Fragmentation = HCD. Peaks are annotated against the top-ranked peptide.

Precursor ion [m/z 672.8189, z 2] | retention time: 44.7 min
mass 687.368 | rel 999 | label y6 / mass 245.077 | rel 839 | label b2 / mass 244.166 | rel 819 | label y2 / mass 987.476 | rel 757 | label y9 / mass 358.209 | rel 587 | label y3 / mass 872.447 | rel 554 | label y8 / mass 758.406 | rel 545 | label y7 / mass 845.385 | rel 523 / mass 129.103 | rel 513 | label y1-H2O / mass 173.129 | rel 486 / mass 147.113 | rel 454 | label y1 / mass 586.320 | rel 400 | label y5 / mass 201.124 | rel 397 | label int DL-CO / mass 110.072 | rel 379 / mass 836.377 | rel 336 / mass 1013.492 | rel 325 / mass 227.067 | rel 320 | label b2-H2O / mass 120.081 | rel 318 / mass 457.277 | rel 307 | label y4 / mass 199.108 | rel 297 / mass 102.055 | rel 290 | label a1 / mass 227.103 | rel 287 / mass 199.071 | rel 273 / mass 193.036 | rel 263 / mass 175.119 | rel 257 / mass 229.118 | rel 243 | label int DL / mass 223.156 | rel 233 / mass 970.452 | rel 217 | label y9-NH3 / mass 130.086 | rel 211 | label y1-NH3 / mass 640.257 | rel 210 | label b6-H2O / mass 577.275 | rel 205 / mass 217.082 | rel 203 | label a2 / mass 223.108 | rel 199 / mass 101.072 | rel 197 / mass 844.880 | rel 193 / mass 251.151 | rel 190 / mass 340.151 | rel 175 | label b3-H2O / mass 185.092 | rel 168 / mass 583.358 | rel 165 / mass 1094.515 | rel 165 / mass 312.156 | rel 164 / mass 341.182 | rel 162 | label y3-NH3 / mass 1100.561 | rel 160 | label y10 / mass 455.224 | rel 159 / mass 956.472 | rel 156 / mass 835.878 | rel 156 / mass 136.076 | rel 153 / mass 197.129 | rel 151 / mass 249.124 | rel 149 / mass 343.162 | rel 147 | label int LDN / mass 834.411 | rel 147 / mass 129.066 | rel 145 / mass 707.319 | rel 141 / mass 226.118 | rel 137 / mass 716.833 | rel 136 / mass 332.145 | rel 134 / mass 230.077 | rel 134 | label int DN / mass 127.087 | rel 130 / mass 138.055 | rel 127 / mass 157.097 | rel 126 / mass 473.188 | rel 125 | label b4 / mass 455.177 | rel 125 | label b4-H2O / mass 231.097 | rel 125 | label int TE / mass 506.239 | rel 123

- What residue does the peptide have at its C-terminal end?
  Residue: lysine (K).

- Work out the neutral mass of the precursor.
  1343.623 Da, the result of (m/z minus 1.00728) times 2.

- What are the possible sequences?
  EDLDNATEVNPK
Certainty: secure

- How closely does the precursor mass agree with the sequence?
  By calculation the m/z is 672.8175, which means an error of +2.0 ppm.

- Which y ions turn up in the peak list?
  y1, y2, y3, y4, y5, y6, y7, y8, y9 and y10.

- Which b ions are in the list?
  b2 and b4.